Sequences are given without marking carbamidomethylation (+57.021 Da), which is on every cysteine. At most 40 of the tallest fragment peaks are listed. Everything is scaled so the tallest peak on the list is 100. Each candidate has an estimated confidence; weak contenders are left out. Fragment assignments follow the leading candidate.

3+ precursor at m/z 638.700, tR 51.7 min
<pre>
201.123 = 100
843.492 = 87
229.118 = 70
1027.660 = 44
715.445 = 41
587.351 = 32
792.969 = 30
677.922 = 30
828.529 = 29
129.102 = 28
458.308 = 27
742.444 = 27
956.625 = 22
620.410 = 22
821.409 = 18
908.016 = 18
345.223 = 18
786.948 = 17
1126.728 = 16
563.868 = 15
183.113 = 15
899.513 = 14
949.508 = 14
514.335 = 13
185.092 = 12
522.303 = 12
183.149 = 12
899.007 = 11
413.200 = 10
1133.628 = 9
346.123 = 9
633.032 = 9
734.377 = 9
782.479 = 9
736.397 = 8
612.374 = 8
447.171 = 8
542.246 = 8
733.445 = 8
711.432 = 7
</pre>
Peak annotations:
y3 +GRI 345.223
y4 +I 458.308
y5 +E 587.351
y6 +K 715.445
y7 +L 828.529
y8 +K 956.625
y9 +A 1027.660
y9++ 514.335
y10 +V 1126.728
y10++ 563.868
y11++ +L 620.410
y12++ +D 677.922
y13++ +E 742.444
y14++ +T 792.969
y15++ +T 843.492
y16++ +E 908.016
b2 +VE 229.118
y13-H2O++ 733.445
y16-H2O++ 899.007
b4-H2O 413.200
b5-H2O 542.246
a2 201.123
internal TED 346.123
internal TTED 447.171
y16-H2O++ isotope 899.513
Sequence: VETTEDLVAKLKEIGRI
Certainty: high
Competing matches: none found
Elemental formula: C84H148N22O28
Calculated monoisotopic mass: 1913.0833 Da
Source protein: Electron transfer flavoprotein subunit beta (ETFB, P38117)
Precursor neutral mass: 1913.078 Da
Stretches of unproven order: G15-I17
Another precursor seems to contribute: VAAKLEVAPISDIIAIKSPDTFVR/4 at m/z 639.12, with y4 522.303, b6 612.374, y6 734.377, b8 782.479, y7 821.409, y8 949.508, y10 1133.628

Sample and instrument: Sampled organism(s): Homo sapiens. The fragmentation method was HCD.